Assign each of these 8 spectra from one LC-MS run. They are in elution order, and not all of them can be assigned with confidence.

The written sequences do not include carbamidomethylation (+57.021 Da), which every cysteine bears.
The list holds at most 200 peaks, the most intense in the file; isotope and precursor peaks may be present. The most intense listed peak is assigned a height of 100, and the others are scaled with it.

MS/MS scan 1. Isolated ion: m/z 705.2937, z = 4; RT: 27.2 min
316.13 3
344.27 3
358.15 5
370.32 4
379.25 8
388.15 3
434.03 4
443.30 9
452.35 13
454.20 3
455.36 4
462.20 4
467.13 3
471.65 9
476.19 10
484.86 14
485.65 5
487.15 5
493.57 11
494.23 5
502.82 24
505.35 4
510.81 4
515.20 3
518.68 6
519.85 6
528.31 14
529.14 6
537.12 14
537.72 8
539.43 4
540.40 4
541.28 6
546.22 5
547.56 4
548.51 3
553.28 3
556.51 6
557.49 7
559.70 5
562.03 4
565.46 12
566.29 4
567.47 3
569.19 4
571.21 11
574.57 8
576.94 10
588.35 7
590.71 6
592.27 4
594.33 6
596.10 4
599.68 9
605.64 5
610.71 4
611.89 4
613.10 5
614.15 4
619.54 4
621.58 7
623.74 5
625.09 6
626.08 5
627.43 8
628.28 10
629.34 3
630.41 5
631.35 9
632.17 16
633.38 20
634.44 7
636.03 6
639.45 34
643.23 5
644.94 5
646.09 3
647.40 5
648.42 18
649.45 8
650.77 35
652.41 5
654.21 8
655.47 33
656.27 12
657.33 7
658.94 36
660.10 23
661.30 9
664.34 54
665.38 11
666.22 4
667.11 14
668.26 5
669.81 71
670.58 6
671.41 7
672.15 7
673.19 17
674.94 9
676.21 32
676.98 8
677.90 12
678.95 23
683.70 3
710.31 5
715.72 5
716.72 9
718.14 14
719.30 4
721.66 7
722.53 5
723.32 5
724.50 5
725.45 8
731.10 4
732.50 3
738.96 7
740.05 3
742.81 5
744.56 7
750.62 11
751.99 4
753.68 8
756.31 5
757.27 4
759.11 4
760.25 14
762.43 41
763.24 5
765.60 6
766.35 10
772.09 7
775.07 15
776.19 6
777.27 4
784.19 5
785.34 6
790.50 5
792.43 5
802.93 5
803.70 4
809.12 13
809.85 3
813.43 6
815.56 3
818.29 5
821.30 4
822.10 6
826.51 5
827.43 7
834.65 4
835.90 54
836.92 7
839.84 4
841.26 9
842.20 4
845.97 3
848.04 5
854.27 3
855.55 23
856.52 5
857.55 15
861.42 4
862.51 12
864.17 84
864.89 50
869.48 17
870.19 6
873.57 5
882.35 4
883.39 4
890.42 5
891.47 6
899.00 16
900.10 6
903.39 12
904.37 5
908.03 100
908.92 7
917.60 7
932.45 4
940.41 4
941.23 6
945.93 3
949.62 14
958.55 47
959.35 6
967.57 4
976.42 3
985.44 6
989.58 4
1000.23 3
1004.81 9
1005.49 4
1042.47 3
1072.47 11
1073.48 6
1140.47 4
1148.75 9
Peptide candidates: {"GHYESGSGQTSGFGQHESGSGQS[+27.9949]SGYSK": 0.55, "GHYESGSGQTSGFGQHESGSGQSS[+27.9949]GYSK": 0.10, "GHYESGSGQTSGFGQHESGSGQSSGYS[+27.9949]K": 0.10, "GHYESGSGQTSGFGQHESGS[+27.9949]GQSSGYSK": 0.05}
The fragments leave the site open.
Source protein: Hornerin (HRNR, Q86YZ3) | Protein positions: 336-363 | Measured neutral mass: 2817.146 Da
Peak annotations (first sequence):
- y18(2+), 908.03
- y17(2+), 864.17
- y13(2+), 669.81
- y16(2+), 835.90
- y19(2+), 958.55
- y15(2+), 762.43
- y19(3+), 639.45
- b10(2+) or y15-H2O(3+), 502.82
- b13(2+), 648.42
- b7, 718.14
- b9(2+), 452.35
- b9, 903.39
- y11, 1072.47
- y7-H2O, 766.35
- b6, 631.35
- y8, 841.26
- y10, 985.44
- y5, 541.28
- y11 M+1, 1073.48
- b4, 487.15
- b9 M+1, 904.37
- b3, 358.15
- y8 M+1, 842.20
- b7 M+1, 719.30
- y4, 454.20

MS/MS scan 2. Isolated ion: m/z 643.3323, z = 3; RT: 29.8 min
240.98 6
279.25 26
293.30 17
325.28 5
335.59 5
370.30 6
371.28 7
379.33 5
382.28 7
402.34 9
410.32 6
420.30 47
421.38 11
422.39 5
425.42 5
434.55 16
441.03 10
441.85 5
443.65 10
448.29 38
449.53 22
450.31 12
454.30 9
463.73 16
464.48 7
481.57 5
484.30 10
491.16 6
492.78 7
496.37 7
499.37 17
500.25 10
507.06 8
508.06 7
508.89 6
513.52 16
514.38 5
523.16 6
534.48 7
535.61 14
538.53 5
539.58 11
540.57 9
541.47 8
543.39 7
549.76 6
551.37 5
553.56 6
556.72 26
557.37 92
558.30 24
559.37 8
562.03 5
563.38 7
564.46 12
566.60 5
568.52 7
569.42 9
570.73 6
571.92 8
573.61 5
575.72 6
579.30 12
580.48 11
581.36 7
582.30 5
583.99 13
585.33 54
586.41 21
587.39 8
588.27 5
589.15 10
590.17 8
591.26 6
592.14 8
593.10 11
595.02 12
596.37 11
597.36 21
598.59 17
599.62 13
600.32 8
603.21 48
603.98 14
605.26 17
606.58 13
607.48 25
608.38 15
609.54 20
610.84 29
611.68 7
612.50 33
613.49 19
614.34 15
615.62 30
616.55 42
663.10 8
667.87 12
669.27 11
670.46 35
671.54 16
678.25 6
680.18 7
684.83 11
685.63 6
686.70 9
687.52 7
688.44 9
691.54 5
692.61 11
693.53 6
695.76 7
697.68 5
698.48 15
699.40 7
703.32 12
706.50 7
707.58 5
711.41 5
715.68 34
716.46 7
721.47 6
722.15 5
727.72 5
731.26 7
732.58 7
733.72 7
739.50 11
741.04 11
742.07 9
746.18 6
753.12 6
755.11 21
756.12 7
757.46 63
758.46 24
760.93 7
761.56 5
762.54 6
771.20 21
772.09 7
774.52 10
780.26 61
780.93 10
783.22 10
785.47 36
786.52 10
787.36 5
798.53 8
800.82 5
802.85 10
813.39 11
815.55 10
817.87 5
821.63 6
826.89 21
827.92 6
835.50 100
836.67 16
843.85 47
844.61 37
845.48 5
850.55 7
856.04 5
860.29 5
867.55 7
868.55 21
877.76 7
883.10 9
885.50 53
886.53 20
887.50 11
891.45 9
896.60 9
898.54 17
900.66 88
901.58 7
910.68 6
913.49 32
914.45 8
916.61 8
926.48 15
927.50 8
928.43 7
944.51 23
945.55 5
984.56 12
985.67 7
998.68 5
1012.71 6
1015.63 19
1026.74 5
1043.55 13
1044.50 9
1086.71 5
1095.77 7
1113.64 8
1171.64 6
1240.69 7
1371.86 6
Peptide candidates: {"KLQESTQT[+27.9949]VQSLHGSTR": 0.80, "KLQES[+27.9949]TQTVQSLHGSTR": 0.10}
The fragments leave the site open.
Measured neutral mass: 1926.975 Da
Peak annotations (first sequence):
- y5, 557.37
- y16(2+), 900.66
- y7, 757.46
- y14(2+), 780.26
- b16(3+), 585.33
- y8, 885.50
- y15(2+), 843.85
- y4, 420.30
- y12(3+), 448.29
- y6, 670.46
- y13(2+), 715.68
- y5(2+), 279.25
- y5 M+1, 558.30
- y7 M+1, 758.46
- b8, 944.51
- b15(2+), 826.89
- b13(2+), 755.11
- y8 M+1, 886.53
- b4, 499.37
- y6 M+1, 671.54
- b8-H2O, 926.48
- b9, 1043.55
- y9, 984.56
- y4 M+1, 421.38
- b7, 815.55
- b12(2+), 686.70
- b9 M+1, 1044.50
- y10, 1113.64
- y9 M+1, 985.67
- y9(2+), 492.78
- b10, 1171.64
- b3, 370.30
- b12, 1371.86
- b8 M+1, 945.55

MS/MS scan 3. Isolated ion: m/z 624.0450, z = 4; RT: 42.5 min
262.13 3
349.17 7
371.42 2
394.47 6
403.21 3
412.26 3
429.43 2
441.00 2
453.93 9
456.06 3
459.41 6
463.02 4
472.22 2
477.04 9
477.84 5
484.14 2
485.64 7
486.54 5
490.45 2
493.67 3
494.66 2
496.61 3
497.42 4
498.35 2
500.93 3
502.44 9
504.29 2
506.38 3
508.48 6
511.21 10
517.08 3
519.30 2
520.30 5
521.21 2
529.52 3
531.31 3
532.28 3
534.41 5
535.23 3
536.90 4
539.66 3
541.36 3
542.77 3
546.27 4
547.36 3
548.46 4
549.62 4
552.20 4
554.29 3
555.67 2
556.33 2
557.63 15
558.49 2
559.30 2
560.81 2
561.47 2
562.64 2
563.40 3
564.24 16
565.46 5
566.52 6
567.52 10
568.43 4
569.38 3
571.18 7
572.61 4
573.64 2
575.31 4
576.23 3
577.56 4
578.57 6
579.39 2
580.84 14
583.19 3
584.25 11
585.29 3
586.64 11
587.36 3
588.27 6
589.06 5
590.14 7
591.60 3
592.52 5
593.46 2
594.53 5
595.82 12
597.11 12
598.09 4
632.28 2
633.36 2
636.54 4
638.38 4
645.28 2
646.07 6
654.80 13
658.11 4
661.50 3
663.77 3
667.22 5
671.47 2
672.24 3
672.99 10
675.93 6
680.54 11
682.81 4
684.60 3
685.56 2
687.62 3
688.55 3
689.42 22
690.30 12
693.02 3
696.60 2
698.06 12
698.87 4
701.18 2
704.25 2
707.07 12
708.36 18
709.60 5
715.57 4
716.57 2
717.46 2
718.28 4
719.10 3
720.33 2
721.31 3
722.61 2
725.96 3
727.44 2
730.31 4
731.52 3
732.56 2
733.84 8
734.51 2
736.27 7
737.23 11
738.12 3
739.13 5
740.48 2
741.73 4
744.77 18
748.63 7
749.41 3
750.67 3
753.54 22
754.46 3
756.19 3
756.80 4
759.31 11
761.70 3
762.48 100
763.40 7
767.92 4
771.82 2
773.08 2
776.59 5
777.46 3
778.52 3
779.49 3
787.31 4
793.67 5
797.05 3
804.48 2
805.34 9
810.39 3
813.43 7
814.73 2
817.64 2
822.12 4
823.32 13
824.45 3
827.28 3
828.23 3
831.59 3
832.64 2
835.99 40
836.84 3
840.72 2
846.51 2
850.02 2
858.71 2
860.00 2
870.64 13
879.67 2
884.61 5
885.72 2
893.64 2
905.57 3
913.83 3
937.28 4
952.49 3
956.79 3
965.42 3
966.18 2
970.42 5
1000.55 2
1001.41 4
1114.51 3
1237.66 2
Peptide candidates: {"RLLEGEDAHLSSSQFS[+27.9949]SGSQSSR": 0.60, "RLLEGEDAHLSSSQFSS[+27.9949]GSQSSR": 0.25}
The fragments leave the site open.
Measured neutral mass: 2492.151 Da
Peak annotations (first sequence):
- b14(2+), 762.48
- b15(2+), 835.99
- b13-H2O(2+), 689.42
- b14-H2O(2+), 753.54
- b21(3+), 744.77
- y7, 708.36
- y5, 564.24
- b15(3+), 557.63
- b12(2+), 654.80
- y8, 823.32
- y11-H2O(2+), 584.25
- y13(2+), 680.54
- y14(2+), 737.23
- b19(3+), 672.99
- b9(2+), 511.21
- y15(2+) or y8-H2O, 805.34
- y4, 477.04
- y3, 349.17
- b7, 813.43
- y9, 970.42
- y8 M+1, 824.45
- y2, 262.13

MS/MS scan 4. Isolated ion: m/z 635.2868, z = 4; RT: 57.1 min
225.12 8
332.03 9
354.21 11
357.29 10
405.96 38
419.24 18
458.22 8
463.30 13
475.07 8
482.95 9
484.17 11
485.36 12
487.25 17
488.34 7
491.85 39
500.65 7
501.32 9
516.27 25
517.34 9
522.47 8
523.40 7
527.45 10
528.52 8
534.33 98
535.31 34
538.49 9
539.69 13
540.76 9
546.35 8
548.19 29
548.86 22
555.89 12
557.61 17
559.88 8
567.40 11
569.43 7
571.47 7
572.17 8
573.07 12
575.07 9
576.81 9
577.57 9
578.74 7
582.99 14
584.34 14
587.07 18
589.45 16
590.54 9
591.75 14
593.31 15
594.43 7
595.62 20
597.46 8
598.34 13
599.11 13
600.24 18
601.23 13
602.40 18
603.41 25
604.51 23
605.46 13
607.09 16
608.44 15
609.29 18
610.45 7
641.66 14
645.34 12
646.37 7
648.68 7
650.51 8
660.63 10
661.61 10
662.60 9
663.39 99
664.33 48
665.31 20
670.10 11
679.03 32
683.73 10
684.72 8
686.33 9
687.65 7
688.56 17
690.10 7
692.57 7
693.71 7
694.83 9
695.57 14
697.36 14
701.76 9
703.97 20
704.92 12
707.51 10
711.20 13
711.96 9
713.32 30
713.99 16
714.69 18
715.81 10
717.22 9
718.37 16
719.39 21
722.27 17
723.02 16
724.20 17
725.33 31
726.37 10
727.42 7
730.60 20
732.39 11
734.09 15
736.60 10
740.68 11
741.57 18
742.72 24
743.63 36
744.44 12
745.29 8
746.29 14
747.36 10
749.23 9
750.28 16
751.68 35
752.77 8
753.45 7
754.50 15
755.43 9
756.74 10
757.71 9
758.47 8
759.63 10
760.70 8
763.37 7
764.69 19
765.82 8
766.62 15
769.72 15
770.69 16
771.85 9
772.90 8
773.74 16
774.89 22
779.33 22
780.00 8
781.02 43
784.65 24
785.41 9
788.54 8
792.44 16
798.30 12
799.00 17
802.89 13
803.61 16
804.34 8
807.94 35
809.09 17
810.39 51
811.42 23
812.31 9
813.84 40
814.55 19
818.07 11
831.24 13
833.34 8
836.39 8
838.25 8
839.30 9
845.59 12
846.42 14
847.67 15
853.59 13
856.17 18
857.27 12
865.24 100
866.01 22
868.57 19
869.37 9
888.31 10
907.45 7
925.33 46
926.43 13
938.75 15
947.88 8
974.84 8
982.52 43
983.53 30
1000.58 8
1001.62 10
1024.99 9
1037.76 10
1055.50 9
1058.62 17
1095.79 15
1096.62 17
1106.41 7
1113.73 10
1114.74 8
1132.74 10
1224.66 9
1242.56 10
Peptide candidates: {"EIETYHNLLEGGQEDFES[+27.9949]SGAGK": 0.75, "EIETYHNLLEGGQEDFESS[+27.9949]GAGK": 0.15}
The fragments leave the site open.
Source protein: Keratin, type I cytoskeletal 9 (KRT9, P35527) | Protein positions: 450-472 | Measured neutral mass: 2537.118 Da
Peak annotations (first sequence):
- b15(2+), 865.24
- y7, 663.39
- y6, 534.33
- y8, 810.39
- y7 M+1, 664.33
- y9, 925.33
- b8-H2O, 982.52
- y8(2+), 405.96
- y6 M+1, 535.31
- b12(2+), 679.03
- b8-H2O M+1, 983.53
- y8 M+1, 811.42
- y5, 419.24
- y9 M+1, 926.43
- b20(2+), 1132.74
- b9, 1113.73
- b10, 1242.56
- b8, 1000.58
- b9 M+1, 1114.74
- b11(2+), 650.51
- b2-H2O, 225.12
- y9-H2O, 907.45
- y13(2+), 648.68

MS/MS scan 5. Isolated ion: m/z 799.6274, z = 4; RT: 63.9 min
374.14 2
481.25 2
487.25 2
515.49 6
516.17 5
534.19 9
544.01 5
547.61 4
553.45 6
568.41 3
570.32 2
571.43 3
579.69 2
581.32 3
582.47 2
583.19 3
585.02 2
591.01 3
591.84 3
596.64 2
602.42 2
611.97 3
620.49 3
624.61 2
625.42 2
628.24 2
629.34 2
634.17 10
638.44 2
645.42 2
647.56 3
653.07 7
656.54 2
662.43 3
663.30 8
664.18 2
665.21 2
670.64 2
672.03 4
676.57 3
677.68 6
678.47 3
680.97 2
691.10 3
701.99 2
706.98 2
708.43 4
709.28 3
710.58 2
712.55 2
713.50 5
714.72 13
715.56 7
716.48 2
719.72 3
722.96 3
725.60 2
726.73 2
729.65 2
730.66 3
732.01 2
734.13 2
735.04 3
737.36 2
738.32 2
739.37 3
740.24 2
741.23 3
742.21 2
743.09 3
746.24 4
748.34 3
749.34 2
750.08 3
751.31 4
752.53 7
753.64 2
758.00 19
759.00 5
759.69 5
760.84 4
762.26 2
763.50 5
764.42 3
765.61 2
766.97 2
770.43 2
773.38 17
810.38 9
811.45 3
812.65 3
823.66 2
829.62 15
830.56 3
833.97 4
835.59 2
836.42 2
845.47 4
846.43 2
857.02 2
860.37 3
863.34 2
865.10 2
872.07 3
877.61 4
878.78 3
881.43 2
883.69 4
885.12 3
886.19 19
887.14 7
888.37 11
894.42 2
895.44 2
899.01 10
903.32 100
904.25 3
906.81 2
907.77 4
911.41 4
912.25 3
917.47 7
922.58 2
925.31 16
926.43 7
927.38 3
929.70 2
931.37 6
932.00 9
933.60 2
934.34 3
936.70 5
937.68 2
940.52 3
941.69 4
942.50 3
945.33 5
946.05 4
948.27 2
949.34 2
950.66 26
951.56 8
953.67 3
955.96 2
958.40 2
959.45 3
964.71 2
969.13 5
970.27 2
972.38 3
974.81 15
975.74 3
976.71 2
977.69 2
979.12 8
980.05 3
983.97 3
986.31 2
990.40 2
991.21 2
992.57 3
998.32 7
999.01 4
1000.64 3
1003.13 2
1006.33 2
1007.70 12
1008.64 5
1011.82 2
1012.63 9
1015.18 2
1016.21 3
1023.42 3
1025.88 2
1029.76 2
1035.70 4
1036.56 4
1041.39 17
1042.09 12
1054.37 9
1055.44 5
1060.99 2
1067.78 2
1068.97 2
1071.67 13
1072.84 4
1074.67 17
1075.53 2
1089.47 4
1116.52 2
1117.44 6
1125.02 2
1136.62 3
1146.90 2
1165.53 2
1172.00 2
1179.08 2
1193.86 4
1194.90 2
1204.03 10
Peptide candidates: {"MRLEKEIETYHNLLEGGQEDFESS[+27.9949]GAGK": 0.45, "MRLEKEIETYHNLLEGGQEDFES[+27.9949]SGAGK": 0.45}
The fragments leave the site open.
Source protein: Keratin, type I cytoskeletal 9 (KRT9, P35527) | Protein positions: 445-472 | Measured neutral mass: 3194.480 Da
Peak annotations (first sequence):
- b15(2+), 950.66
- b14(2+), 886.19
- b19(3+), 758.00
- b12(2+), 773.38
- y9, 925.31
- b13(2+), 829.62
- b18(3+), 714.72
- b18(2+), 1071.67
- b17(2+), 1007.70
- b22(3+), 888.37
- b15(3+), 634.17
- y6, 534.19
- y10, 1054.37
- y8, 810.38
- y7, 663.30
- b16(2+), 979.12
- y9 M+1, 926.43
- y10 M+1, 1055.44
- y8 M+1, 811.45
- y7 M+1, 664.18

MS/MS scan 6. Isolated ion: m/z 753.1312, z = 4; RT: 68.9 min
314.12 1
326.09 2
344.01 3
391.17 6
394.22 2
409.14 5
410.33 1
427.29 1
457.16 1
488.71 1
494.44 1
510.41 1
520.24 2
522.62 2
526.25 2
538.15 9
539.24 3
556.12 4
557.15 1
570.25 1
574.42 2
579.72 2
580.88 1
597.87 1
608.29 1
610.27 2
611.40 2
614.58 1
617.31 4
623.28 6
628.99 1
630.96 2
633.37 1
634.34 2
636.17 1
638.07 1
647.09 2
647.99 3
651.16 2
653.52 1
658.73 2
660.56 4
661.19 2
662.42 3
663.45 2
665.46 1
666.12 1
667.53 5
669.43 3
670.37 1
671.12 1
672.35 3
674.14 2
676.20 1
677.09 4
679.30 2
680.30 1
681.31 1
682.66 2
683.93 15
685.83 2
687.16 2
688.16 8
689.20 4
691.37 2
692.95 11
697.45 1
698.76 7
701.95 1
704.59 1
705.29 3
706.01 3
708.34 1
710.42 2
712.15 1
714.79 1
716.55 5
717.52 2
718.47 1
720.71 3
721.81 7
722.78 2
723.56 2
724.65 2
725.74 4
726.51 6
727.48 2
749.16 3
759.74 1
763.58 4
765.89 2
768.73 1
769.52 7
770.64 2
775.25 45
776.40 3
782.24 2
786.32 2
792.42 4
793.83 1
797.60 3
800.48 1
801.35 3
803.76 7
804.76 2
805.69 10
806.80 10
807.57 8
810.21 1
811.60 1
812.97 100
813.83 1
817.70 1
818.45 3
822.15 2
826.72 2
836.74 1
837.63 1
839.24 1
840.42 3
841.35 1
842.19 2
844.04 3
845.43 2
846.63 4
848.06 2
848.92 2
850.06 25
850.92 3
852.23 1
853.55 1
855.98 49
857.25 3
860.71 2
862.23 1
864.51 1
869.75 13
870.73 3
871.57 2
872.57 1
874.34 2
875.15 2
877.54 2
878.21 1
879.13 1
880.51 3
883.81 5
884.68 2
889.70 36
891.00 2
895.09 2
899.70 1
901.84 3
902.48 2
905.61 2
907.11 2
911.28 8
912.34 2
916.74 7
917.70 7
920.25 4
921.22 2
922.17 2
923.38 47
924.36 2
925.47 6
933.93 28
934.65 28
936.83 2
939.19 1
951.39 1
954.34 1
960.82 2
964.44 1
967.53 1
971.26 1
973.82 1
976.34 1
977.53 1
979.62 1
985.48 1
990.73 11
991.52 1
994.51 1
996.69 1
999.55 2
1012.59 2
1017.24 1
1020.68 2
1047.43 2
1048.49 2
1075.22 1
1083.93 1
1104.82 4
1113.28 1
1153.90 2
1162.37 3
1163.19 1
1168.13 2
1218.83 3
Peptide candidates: {"ELTTEIDNNIEQIS[+27.9949]SYKSEITELRR": 0.35, "ELTTEIDNNIEQISS[+27.9949]YKSEITELRR": 0.35, "ELTTEIDNNIEQISSYKS[+27.9949]EITELRR": 0.15}
The fragments leave the site open.
Source protein: Keratin, type I cytoskeletal 10 (KRT10, P13645) | Protein positions: 346-370 | Measured neutral mass: 3008.496 Da
Peak annotations (first sequence):
- y20(3+), 812.97
- y21(3+), 855.98
- y23(3+), 923.38
- y19(3+), 775.25
- y22(3+), 889.70
- y15(2+), 933.93
- y14(2+), 869.75
- y16(2+), 990.73
- y13(2+), 805.69

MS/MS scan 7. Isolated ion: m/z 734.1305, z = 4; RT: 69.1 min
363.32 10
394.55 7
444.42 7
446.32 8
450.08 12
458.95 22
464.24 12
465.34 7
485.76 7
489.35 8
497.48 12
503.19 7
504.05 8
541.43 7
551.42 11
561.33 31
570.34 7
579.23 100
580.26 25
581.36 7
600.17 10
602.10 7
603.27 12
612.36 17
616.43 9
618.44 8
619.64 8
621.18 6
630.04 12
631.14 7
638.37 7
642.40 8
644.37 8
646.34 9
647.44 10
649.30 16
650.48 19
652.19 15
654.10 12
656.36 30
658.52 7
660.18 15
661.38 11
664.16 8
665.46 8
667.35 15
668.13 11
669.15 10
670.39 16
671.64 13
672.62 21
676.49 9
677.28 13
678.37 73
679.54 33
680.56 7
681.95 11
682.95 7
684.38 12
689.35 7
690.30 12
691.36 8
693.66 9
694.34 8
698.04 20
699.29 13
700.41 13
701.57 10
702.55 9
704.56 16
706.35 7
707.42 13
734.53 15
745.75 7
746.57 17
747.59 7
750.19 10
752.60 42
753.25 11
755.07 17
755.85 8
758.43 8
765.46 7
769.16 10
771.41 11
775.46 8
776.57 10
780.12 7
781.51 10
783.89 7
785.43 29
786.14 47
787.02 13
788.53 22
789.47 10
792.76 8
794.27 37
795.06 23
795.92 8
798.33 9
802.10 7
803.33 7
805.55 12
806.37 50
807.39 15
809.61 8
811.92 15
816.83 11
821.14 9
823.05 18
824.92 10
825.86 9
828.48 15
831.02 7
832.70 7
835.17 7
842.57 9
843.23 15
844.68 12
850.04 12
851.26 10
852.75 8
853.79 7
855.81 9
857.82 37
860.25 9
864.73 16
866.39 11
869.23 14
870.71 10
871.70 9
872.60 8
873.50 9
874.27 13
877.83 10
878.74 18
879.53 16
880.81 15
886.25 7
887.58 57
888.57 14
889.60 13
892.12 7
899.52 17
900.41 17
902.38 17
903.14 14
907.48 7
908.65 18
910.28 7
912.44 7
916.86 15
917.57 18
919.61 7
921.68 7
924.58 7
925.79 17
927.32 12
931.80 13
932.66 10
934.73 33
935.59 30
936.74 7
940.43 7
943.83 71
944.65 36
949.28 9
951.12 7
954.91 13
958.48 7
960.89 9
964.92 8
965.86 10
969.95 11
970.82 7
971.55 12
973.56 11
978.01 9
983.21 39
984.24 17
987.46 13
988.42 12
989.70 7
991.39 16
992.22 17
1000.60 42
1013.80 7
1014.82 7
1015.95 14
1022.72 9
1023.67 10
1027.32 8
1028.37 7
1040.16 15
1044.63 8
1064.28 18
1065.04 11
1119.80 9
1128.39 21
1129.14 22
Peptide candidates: {"FLEQQN[+0.9840]QVLQTKWELLQQVDTSTR": 0.35, "FLEQQ[+0.9840]NQVLQTKWELLQQVDTSTR": 0.20, "FLEQ[+0.9840]QNQVLQTKWELLQQVDTSTR": 0.20, "FLEQQNQ[+0.9840]VLQTKWELLQQVDTSTR": 0.20}
The fragments leave the site open.
Measured neutral mass: 2932.493 Da
Peak annotations (first sequence):
- y5, 579.23
- y6, 678.37
- b15(2+), 943.83
- b14(2+), 887.58
- y7, 806.37
- b16(2+), 1000.60
- y6 M+1, 679.54
- y5 M+1, 580.26
- b13(2+), 823.05
- y7 M+1, 807.39
- y4, 464.24
- y16(2+), 973.56
- y3, 363.32
- b5, 646.34

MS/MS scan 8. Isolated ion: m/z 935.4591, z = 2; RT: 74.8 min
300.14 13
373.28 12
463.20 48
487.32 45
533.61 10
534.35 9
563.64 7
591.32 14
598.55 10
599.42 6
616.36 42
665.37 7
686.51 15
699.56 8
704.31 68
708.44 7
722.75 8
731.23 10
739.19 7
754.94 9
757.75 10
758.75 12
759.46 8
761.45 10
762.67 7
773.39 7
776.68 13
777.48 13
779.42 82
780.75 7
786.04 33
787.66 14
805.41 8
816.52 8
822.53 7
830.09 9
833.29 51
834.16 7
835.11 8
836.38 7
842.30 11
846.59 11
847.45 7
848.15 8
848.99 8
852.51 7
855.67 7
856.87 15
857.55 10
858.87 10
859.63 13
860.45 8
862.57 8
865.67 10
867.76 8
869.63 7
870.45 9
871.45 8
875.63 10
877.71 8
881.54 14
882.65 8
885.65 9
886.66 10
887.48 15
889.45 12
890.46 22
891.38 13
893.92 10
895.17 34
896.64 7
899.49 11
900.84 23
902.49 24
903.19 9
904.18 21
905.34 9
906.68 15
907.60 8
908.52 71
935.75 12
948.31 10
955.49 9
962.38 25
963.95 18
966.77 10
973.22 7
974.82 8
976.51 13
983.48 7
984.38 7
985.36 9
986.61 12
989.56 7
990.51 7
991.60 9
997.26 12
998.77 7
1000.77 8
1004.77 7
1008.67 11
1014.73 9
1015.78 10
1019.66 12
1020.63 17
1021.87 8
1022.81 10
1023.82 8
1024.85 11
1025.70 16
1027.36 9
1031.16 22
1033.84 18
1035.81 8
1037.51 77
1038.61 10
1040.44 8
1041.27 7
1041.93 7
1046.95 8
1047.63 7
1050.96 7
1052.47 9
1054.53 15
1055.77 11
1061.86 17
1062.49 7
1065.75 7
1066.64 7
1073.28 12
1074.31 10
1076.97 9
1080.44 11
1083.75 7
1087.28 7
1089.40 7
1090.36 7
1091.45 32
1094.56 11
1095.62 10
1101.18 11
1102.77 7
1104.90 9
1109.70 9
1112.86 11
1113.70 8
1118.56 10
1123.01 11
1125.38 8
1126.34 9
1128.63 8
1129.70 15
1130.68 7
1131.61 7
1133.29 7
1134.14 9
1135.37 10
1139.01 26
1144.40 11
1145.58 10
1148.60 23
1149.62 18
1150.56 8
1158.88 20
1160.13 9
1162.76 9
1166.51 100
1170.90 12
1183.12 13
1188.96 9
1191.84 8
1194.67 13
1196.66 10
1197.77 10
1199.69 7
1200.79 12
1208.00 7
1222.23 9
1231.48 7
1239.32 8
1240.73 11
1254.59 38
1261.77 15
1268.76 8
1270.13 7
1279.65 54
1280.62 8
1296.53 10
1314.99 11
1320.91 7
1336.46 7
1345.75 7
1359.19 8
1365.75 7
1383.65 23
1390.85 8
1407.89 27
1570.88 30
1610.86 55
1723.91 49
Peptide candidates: {"[+27.9949]-SAIYQLEEEYENLLK": 0.90}
Error: -0.4 ppm | Measured neutral mass: 1868.904 Da
Peak annotations:
- y9, 1166.51
- y6, 779.42
- y8, 1037.51
- y7, 908.52
- b6, 704.31
- b13, 1610.86
- y10, 1279.65
- b7, 833.29
- b14, 1723.91
- b4, 463.20
- y4, 487.32
- y5, 616.36
- b10, 1254.59
- y12(2+), 786.04
- b9, 1091.45
- y12, 1570.88
- b8, 962.38
- b11, 1383.65
- y7-H2O, 890.46
- b5, 591.32
- b3, 300.14
- y7-H2O M+1, 891.38
- y3, 373.28
- y6-H2O, 761.45
- y8 M+1, 1038.61
- a7, 805.41
- y10 M+1, 1280.62
- b7 M+1, 834.16

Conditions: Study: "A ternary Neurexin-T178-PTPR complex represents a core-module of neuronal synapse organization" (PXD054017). The study covers Mus musculus and Rattus norvegicus. Conditions of this sample: material: brain membrane fraction; treatment: affinity purification with anti-XKR6; method: Orbitrap Elite, CID top10. Protease for the digest: trypsin. Fragment tolerance: 0.5 m/z.